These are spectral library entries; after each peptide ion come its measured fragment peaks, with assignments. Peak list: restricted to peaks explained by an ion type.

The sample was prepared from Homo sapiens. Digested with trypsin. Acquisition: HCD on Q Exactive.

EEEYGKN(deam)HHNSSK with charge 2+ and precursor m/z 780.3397
102.0553/447 = a1
110.0714/500 = Imm-H
129.1023/998 = y1-H2O
136.0759/556 = Imm-Y
147.1131/185 = y1
186.1241/360 = internal GK
231.0976/439 = a2
234.1447/261 = y2
241.0819/666 = b2-H2O
252.1095/139 = internal HN
259.0924/547 = b2
321.1759/330 = y3
349.1870/132 = internal YGK
370.1243/299 = b3-H2O
388.1355/574 = b3
435.2230/494 = y4
572.2791/545 = y5
709.3389/999 = y6
771.3348/732 = precursor-H2O++
824.3663/766 = y7
833.3274/199 = b7-H2O
851.3418/353 = b7
1009.4827/388 = y9
Estimated confidence: firm